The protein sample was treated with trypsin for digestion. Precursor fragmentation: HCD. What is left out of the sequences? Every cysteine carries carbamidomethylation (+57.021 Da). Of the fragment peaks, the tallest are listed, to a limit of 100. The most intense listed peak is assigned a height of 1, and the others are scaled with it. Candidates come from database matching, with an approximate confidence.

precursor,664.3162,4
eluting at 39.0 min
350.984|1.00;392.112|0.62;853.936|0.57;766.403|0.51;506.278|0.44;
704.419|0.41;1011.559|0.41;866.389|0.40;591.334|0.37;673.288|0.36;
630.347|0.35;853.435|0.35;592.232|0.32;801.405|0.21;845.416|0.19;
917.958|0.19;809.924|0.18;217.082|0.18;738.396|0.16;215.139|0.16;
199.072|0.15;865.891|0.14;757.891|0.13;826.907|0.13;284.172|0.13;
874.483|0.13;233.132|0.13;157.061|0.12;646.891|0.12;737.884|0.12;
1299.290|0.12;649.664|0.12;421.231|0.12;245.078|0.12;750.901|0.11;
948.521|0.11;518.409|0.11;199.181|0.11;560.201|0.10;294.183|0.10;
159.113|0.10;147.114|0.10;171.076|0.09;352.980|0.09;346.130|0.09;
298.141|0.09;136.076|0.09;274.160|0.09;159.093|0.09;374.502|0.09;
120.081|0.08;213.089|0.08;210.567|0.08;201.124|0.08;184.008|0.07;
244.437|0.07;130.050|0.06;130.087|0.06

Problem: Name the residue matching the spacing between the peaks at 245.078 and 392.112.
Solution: Difference 147.034, in line with methionine (M) with oxidation (residue mass 147.035).

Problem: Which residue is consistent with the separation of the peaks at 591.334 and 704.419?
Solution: With a residue mass of 113.084, leucine or isoleucine (L/I) matches the gap of 113.085.

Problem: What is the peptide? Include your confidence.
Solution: DEM[Oxidation]ISVEESSGNTDVNNLLGIHHK (0.99)

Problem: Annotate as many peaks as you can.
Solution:
m/z 130.087: y1-NH3
m/z 147.114: y1
m/z 201.124: int. IS
m/z 217.082: a2
m/z 245.078: b2
m/z 284.172: y2
m/z 392.112: b3
m/z 421.231: y3
m/z 591.334: y5
m/z 592.232: b5
m/z 630.347: y11^2+
m/z 673.288: b6-H2O
m/z 704.419: y6
m/z 737.884: y13^2+
m/z 757.891: y14-NH3^2+
m/z 766.403: y14^2+
m/z 801.405: y15-NH3^2+
m/z 809.924: y15^2+
m/z 853.435: y16^2+
m/z 853.936: y16^2+ 13C
m/z 917.958: y17^2+

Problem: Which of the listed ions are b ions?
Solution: b2, b3 and b5.

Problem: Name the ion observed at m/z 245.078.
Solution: The peak at m/z 245.078 belongs to b2, i.e. the first 2 residues (DE), charge 1+.

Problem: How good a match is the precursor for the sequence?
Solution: Taking 664.3145 as the calculated m/z, the error equals +2.5 ppm.

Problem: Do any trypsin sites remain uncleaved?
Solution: The peptide contains none.